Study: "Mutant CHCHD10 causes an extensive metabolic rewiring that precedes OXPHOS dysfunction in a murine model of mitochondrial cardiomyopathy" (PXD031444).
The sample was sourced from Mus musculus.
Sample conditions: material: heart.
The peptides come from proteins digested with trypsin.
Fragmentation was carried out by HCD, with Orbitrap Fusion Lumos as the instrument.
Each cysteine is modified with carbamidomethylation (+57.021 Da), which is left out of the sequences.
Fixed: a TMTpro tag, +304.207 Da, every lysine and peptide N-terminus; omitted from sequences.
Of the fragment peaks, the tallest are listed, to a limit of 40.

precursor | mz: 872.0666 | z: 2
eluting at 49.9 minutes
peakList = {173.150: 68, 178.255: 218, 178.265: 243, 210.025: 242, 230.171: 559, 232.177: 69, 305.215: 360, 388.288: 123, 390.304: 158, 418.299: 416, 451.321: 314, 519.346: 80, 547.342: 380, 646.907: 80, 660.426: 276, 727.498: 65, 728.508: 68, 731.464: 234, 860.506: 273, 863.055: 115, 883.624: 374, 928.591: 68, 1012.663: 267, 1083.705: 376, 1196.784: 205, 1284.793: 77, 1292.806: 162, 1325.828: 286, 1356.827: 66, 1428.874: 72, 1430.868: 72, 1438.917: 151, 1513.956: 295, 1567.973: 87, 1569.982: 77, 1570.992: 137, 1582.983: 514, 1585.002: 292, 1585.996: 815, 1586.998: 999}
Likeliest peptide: LELAEKK
Confidence: weak
Other candidates: LEIAEKK - weak
Peaks accounted for for the first candidate: {"305.215": "tag ion", "390.304": "a1", "418.299": "b1", "451.321": "y1", "519.346": "a2", "547.342": "b2", "646.907": "b6(2+)", "660.426": "b3", "731.464": "b4", "860.506": "b5", "863.055": "precursor-H2O(2+)", "883.624": "y2", "1012.663": "y3", "1083.705": "y4", "1196.784": "y5", "1292.806": "b6", "1325.828": "y6"}